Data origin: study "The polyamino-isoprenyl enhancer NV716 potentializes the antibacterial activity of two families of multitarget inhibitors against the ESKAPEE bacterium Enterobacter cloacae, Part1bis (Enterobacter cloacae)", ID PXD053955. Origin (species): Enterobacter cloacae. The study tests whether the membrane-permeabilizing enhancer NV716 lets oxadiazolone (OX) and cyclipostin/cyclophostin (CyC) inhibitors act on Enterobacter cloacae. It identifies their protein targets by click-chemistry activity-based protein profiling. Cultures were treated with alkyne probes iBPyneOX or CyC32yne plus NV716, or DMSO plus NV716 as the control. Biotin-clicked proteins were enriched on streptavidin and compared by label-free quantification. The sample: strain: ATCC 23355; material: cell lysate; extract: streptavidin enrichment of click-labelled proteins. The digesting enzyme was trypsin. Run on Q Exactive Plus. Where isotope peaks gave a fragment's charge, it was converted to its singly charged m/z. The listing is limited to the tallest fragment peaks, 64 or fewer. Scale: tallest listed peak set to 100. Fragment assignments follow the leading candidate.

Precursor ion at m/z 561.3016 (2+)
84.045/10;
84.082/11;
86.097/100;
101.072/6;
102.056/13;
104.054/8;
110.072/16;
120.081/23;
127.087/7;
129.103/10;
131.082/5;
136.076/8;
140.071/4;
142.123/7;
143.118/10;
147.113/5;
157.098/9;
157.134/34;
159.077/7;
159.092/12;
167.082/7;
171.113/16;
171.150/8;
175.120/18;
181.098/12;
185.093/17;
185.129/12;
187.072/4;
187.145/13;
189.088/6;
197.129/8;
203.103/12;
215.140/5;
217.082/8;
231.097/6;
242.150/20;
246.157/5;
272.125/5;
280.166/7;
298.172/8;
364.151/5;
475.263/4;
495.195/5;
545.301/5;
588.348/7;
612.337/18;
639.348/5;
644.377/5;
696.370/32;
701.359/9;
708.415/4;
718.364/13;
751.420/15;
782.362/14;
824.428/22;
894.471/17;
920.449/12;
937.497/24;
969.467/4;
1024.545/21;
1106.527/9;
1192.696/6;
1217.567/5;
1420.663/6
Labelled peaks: 84.05 Imm-Q-NH3, 86.10 Imm-L/I, 101.07 Imm-Q, 136.08 Imm-Y, 157.10 a2, 167.08 b2-H2O, 175.12 y1, 185.09 b2, 280.17 b3-H2O, 639.35 y5, 696.37 y6, 824.43 y7, 1024.55 y9
Possible sequences:
1. PSLQGYITSR | probable
Formula: C49H80N14O16; Theoretical neutral mass: 1120.5877 Da; Precursor error: +0.9 ppm; Intensity explained: 34%; Observed mass: 1120.589 Da; Residues whose order the peaks leave open: Y6-S9